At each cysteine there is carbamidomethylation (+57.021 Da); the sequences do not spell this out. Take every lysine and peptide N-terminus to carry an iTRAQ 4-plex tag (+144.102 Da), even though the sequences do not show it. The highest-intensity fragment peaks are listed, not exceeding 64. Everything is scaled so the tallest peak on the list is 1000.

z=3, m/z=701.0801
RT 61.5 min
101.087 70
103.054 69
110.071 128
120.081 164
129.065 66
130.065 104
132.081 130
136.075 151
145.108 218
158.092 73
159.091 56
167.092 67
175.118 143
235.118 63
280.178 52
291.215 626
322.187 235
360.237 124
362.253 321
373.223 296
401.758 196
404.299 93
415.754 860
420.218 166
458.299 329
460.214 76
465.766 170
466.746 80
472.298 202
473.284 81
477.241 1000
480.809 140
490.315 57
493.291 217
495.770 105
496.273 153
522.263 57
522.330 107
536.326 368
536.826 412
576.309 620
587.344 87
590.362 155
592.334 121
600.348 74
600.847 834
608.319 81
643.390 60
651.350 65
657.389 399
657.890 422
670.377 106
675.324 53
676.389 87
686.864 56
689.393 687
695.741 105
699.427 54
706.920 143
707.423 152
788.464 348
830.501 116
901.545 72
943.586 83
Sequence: LDKGQIQEIVLVGGSTR, 99%
Modifications: only the fixed ones
Monoisotopic mass: 2100.2146 Da
Mass error: +1.8 ppm
Share of listed intensity explained: 60%
Cleavages seen: 11 of 16
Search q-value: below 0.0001
Protein match: Heat shock-related 70 kDa protein 2 (HSPA2, P54652)
Position in protein: 329-345
Organism: Homo sapiens
Stretches of unproven order: L1-D2, K3-Q5, G14-T16
Matched peaks: {"y5": 477.241, "b5++": 415.754, "b8++": 600.847, "y7": 689.393, "y6": 576.309, "b9++ isotope": 657.890, "b7++ isotope": 536.826, "b9++": 657.389, "b7++": 536.326, "y8": 788.464, "b2": 373.223, "whole tag": 145.108, "b6++": 472.298, "y4": 420.218, "b10++ isotope": 707.423, "y1": 175.118, "b10++": 706.920, "b8-NH3++": 592.334, "b5": 830.501, "b6": 943.586, "y5-NH3": 460.214, "y1-NH3": 158.092, "y9": 901.545}

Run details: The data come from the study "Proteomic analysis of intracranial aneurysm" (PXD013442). The sample comes from Homo sapiens. Sample conditions: material: brain vessel tissue; groups in itraq mix: control and three intracranial aneurysm subgroups (pooled). Protease: trypsin. MS/MS on LTQ Orbitrap, fragmentation by HCD.